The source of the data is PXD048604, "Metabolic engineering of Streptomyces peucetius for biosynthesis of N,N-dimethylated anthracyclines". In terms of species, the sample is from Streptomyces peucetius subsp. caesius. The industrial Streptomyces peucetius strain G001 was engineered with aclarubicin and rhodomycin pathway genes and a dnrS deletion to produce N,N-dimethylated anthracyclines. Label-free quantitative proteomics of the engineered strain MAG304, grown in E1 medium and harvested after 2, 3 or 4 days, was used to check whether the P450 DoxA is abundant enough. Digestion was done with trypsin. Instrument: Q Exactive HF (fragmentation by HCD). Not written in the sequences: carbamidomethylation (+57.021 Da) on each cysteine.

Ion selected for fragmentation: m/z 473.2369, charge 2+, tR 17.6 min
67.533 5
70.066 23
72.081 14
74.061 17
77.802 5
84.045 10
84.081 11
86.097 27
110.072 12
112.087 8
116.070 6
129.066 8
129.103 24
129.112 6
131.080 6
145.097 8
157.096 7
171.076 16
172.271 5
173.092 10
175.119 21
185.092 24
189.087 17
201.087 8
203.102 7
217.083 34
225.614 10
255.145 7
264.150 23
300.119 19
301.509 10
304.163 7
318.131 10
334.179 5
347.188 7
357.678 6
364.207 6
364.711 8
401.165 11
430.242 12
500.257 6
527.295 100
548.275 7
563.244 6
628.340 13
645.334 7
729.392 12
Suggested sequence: TDTTPSAPR (0.99)
Chemical formula: C38H64N12O16 | Matched intensity: 59% | Cleavages seen: 5 of 8 | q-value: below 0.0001 | Neutral mass: 944.459 Da | Order taken from the database: T1-D2, S6-P8
Peaks accounted for: 70.07 -> imm(P), 74.06 -> a1, 112.09 -> imm(R-17), 129.11 -> imm(R), 157.10 -> int(PS-28), 175.12 -> y1, 185.09 -> int(PS), 189.09 -> a2, 203.10 -> int(TT), 217.08 -> b2, 255.15 -> y2-17, 264.15 -> y5(2+), 300.12 -> b3-18, 318.13 -> b3, 401.17 -> b4-18, 430.24 -> y4, 527.30 -> y5, 628.34 -> y6, 729.39 -> y7